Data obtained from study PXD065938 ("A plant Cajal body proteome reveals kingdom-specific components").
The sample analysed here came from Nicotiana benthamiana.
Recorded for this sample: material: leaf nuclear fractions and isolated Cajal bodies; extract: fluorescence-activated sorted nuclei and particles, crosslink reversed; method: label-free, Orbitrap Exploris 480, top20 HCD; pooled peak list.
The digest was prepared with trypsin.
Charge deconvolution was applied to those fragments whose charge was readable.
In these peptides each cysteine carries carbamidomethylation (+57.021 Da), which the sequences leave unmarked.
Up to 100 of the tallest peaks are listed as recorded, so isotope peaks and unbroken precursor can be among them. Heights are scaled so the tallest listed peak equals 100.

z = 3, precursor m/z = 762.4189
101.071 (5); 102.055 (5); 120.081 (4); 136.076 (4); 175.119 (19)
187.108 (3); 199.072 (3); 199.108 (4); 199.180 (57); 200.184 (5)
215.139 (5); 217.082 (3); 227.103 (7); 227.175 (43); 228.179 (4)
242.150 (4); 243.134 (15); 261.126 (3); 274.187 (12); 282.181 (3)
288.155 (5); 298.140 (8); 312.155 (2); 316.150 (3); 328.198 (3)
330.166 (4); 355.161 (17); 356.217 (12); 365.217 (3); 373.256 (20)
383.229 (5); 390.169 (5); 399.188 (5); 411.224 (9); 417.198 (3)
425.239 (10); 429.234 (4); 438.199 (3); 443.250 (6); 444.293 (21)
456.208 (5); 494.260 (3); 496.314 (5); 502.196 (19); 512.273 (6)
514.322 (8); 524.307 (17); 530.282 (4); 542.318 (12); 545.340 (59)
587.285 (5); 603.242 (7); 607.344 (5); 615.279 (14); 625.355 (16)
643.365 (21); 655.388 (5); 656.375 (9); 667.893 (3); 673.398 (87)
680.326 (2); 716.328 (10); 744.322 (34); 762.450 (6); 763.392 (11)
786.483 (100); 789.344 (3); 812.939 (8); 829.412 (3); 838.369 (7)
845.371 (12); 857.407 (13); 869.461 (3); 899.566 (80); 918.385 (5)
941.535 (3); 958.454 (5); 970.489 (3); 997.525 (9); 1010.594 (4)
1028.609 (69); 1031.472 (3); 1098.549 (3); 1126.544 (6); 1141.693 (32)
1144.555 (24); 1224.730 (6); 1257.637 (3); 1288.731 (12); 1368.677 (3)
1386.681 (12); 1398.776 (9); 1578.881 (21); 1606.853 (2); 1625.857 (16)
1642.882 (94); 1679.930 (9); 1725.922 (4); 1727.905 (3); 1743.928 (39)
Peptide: ILESVTPEQM[Oxidation]LEILQTAVVR 99%
Mods: oxidation on M10
Calculated mass: 2284.2348 Da
Precursor mass error: +0.0 ppm
Bond coverage: 17 of 19
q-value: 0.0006
Residues whose order the peaks leave open: P7-E8
Matched peaks:
175.119 → y1
274.187 → y2
373.256 → y3
444.293 → y4
545.340 → y5
673.398 → y6
786.483 → y7
899.566 → y8
1028.609 → y9
1141.693 → y10
1288.731 → y11
1642.882 → y14
1743.928 → y15
227.175 → b2
356.217 → b3
443.250 → b4
542.318 → b5
643.365 → b6
869.461 → b8
997.525 → b9
1144.555 → b10
1257.637 → b11
1386.681 → b12
655.388 → y6-H2O
656.375 → y6-NH3
328.198 → y6-H2O²⁺
1010.594 → y9-H2O
1224.730 → y11-CH4SO
1398.776 → y12-H2O
1578.881 → y14-CH4SO
1625.857 → y14-NH3
812.939 → y14-H2O²⁺
1679.930 → y15-CH4SO
1725.922 → y15-H2O
425.239 → b4-H2O
524.307 → b5-H2O
625.355 → b6-H2O
1126.544 → b10-H2O
1368.677 → b12-H2O
199.180 → a2
514.322 → a5
187.108 → internal SV
199.072 → internal ES-H2O
199.108 → internal TP
215.139 → internal LE-CO
217.082 → internal ES
227.103 → internal PE
242.150 → internal LQ
243.134 → internal LE
261.126 → internal M[Oxidation]L
288.155 → internal SVT
298.140 → internal ESV-H2O
312.155 → internal LES-H2O
316.150 → internal ESV
330.166 → internal LES
355.161 → internal PEQ
390.169 → internal M[Oxidation]LE
417.198 → internal ESVT
429.234 → internal LESV
456.208 → internal TPEQ
502.196 → internal PEQM[Oxidation]
615.279 → internal PEQM[Oxidation]L
744.322 → internal PEQM[Oxidation]LE
101.071 → imm. Q
102.055 → imm. E
200.184 → a2 M+1
228.179 → b2 M+1